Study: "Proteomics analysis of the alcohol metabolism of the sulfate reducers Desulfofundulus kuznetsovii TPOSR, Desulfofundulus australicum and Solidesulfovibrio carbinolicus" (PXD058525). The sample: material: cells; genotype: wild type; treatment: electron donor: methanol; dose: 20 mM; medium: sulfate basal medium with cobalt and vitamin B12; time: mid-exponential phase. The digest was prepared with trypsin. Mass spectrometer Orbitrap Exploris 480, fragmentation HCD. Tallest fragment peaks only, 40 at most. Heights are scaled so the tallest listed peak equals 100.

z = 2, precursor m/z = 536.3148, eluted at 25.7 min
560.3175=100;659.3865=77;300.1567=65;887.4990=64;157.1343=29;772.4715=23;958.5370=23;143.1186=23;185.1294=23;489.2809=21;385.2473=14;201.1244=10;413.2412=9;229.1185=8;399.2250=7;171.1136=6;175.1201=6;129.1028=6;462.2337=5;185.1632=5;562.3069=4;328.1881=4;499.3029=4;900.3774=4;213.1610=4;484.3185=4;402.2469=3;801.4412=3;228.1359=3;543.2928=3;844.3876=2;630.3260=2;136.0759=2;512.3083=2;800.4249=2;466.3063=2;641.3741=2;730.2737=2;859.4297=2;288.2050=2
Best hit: LADLVASNLR
Estimated confidence: 99%
Could also be: none
Molecular formula: C46H82N14O15
Error: +6.2 ppm
Explained intensity: 92%
Protein match: Lon protease (lon, A0A4P6HPL7)
Residues: 195-204
Stretches of unproven order: none
Explained peaks:
m/z 143.1186: internal VA-CO
m/z 157.1343: a2
m/z 171.1136: internal VA
m/z 175.1201: y1
m/z 185.1294: b2
m/z 201.1244: internal DL-CO
m/z 213.1610: internal LV
m/z 228.1359: internal NL
m/z 229.1185: internal DL
m/z 288.2050: y2
m/z 300.1567: b3
m/z 328.1881: internal DLV
m/z 385.2473: a4
m/z 399.2250: internal ADLV
m/z 402.2469: y3
m/z 413.2412: b4
m/z 484.3185: a5
m/z 489.2809: y4
m/z 512.3083: b5
m/z 543.2928: y5-NH3
m/z 560.3175: y5
m/z 641.3741: y6-H2O
m/z 659.3865: y6
m/z 772.4715: y7
m/z 887.4990: y8
m/z 958.5370: y9